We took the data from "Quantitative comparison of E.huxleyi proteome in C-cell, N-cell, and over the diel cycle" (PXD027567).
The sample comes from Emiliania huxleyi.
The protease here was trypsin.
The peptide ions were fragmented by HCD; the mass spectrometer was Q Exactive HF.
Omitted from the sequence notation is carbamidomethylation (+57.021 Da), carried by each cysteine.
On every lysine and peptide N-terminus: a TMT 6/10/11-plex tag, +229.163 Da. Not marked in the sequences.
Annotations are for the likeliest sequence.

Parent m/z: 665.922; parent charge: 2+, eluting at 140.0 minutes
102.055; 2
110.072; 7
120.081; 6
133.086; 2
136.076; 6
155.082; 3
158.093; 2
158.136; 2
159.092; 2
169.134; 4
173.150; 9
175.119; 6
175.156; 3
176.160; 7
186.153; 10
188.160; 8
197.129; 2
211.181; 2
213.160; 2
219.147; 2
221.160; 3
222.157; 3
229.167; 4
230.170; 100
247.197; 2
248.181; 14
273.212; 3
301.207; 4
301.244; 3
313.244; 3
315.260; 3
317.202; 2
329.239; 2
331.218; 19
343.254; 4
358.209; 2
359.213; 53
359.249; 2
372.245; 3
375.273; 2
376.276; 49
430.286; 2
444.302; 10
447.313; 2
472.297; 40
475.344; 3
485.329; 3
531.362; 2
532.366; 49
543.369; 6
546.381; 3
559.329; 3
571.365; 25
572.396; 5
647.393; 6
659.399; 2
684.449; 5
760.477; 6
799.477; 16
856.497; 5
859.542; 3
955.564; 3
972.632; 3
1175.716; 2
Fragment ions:
376.276 → y(1)
475.344 → y(2)
532.366 → y(3)
647.393 → y(4)
760.477 → y(5)
859.542 → y(6)
972.632 → y(7)
359.213 → b(1)
472.297 → b(2)
571.365 → b(3)
684.449 → b(4)
799.477 → b(5)
856.497 → b(6)
955.564 → b(7)
359.249 → y(1)-NH3
331.218 → a(1)
444.302 → a(2)
543.369 → a(3)
213.160 → LV internal
102.055 → imm(E)
230.170 → tag ion
Likeliest peptide: ELVLDGVK
Reliability: 99%
Elemental formula: C55[13C]8H109N11[15N]2O17; Theoretical neutral mass: 1329.8273 Da; Precursor neutral mass: 1329.829 Da; Peptide ends: one end was not made by the enzyme